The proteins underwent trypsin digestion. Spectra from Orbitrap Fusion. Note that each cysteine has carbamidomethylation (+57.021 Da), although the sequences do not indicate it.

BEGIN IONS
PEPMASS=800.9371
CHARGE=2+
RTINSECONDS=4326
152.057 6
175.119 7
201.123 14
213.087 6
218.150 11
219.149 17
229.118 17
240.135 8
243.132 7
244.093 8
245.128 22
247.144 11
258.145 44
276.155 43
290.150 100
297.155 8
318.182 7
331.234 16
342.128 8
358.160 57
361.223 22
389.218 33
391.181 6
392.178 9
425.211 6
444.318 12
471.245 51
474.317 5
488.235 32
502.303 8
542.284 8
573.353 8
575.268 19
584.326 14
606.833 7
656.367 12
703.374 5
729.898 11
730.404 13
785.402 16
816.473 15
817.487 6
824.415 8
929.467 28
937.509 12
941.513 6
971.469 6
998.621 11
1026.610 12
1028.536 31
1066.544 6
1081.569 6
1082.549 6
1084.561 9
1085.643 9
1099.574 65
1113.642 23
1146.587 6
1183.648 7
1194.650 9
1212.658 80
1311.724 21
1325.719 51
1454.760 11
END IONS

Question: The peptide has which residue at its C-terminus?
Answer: It is lysine (K).

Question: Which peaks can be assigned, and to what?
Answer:
ion	m/z
y2 +EK	276.155
y3 +D	391.181
y4 +P	488.235
y5 +S	575.268
y7 +PI	785.402
y8 +R	941.513
y9 +S	1028.536
y10 +A	1099.574
y11 +L	1212.658
y11++	606.833
y12 +V	1311.724
y12++	656.367
y13++ +F	729.898
b3 +AAF	290.150
b4 +V	389.218
b5 +L	502.303
b8 +ASR	816.473
b10 +PI	1026.610
b11 +S	1113.642
b13 +PD	1325.719
b14 +E	1454.760
y2-H2O	258.145
y10-H2O	1081.569
y10-NH3	1082.549
y11-H2O	1194.650
a4	361.223
a11	1085.643
internal IS	201.123
internal PD	213.087
internal FV-CO	219.149
internal FV	247.144
internal AFV	318.182
internal PDE	342.128
y13++ M+1	730.404

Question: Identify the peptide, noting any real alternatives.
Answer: AAFVLASRPISPDEK
Assignment confidence: very strong

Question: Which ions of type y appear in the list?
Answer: y2, y3, y4, y5, y7, y8, y9, y10, y11, y12 and y13.